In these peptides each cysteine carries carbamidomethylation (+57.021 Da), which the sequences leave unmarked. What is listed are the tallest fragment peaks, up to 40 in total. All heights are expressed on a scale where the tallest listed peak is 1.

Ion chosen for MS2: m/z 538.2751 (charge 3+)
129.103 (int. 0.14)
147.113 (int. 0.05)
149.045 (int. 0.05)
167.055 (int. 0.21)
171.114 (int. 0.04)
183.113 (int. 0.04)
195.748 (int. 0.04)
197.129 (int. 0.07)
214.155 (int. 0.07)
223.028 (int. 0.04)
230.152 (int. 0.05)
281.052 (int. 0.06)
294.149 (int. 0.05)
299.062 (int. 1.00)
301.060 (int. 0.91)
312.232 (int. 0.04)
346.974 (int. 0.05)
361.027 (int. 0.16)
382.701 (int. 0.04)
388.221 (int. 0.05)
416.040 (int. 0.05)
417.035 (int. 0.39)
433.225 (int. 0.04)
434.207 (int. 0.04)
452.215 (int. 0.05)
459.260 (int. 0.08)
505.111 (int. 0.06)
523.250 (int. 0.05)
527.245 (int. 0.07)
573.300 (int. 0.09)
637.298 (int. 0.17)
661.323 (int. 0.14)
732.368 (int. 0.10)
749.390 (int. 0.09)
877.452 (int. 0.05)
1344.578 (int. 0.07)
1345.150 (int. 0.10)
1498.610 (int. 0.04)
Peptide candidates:
  QIAHLDAQVNAGTM(ox)K (99%)
Modifications: oxidation on M14
Chemical formula: C67H113N21O23S
Calculated monoisotopic mass: 1611.8039 Da
Precursor error: -0.3 ppm
Bond coverage: 7 of 14
Peaks accounted for: 637.298: y_6; 129.103: y_1-H2O; 661.323: b_6-NH3; 732.368: b_7-NH3; 749.390: b_7; 573.300: y_6-CH4SO; 459.260: y_5-CH4SO; 214.155: a_2; 877.452: b_8; 147.113: y_1; 294.149: y_2; 388.221: y_4-CH4SO; 452.215: y_4; 523.250: y_5; 433.225: b_4-NH3; 434.207: y_4-H2O

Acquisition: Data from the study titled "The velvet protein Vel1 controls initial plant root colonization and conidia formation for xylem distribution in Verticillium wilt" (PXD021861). Organism(s): Verticillium dahliae JR2. Conditions of this sample: strain: JR2; material: mycelium; medium: potato dextrose medium; time: 72 h growth; extract: GFP-Trap affinity pull-down. Proteolysis: trypsin. The mass spectrometer was Q Exactive HF. Fragment m/z values are singly charged equivalents where a charge could be assigned, and as recorded otherwise.